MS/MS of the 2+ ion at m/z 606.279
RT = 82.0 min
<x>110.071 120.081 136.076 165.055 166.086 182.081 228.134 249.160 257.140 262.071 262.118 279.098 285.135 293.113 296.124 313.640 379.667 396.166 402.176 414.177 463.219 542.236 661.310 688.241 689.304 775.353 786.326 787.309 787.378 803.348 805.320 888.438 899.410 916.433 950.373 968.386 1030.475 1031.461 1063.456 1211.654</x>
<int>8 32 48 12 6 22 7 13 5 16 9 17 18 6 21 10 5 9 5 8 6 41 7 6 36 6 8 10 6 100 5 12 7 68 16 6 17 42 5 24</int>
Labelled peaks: 110.071 [imm(H)], 120.081 [imm(F)], 136.076 [imm(Y)], 182.081 [y(1)], 228.134 [internal-NI], 257.140 [a(2)], 262.118 [internal-FN], 279.098 [y(2)-NH3], 285.135 [b(2)], 296.124 [y(2)], 396.166 [b(3)-H2O], 402.176 [b(6)^2], 414.177 [b(3)], 542.236 [b(4)], 661.310 [a(5)], 689.304 [b(5)], 775.353 [a(6)], 786.326 [b(6)-NH3], 803.348 [b(6)], 888.438 [a(7)], 899.410 [b(7)-NH3], 916.433 [b(7)], 1030.475 [b(8)]
Candidate: HFEQFNINY
Probability correct: 0.99
Other possibilities: none found
PTMs: none
Elemental formula: C57H74N14O16
Intensity explained: 73%
Bond coverage: 7 of 8
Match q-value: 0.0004
Stretches of unproven order: H1-F2

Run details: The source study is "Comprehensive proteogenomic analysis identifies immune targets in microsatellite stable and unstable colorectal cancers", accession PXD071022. Sample origin: Homo sapiens. Sample conditions: material: primary tumor tissue (colon); clinical group: mucinous adenocarcinoma; extract: HLA class I peptides (W6/32 immunoprecipitation). Digestion enzyme: none used. Instrument for these spectra: Orbitrap Ascend.